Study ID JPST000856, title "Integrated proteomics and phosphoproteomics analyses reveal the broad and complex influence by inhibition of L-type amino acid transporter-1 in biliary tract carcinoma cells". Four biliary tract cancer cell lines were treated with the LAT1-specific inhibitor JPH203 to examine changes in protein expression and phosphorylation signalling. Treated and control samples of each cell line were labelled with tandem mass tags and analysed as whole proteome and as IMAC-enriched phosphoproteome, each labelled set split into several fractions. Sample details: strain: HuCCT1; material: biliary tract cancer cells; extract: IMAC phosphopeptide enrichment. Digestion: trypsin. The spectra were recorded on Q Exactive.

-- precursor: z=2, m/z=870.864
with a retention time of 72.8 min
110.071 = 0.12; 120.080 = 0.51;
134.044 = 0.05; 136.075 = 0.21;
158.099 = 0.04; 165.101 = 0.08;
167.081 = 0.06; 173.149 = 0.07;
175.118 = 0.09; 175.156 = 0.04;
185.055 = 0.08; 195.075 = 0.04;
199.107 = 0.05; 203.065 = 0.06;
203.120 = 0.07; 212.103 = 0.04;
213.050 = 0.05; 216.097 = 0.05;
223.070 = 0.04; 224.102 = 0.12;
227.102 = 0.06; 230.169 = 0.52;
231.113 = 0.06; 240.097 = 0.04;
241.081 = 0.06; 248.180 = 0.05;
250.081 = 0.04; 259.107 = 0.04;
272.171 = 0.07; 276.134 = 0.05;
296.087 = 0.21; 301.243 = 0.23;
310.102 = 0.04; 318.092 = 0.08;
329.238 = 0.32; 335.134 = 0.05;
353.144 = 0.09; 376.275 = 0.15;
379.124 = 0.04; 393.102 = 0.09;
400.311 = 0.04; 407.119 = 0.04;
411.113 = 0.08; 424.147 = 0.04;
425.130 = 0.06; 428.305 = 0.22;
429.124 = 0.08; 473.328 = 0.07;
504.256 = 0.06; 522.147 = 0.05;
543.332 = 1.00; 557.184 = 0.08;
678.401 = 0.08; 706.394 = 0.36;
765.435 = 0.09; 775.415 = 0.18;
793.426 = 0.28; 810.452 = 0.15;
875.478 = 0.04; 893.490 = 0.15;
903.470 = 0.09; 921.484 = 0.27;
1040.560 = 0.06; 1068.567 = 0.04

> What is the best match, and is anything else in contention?
(tmt)-VVDYSQFQES(ph)DD
Match probability: 0.99

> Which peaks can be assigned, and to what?
134.044 is y1, 329.238 is b1, 428.305 is b2, 543.332 is b3, 706.394 is b4, 793.426 is b5, 921.484 is b6, 318.092 is y3-H3PO4, 775.415 is b5-H2O, 903.470 is b6-H2O, 301.243 is a1, 400.311 is a2, 678.401 is a4, 765.435 is a5, 893.490 is a6, 216.097 is internal SQ, 276.134 is internal QF, 120.080 is Imm-F, 136.075 is Imm-Y, 230.169 is cleaved tag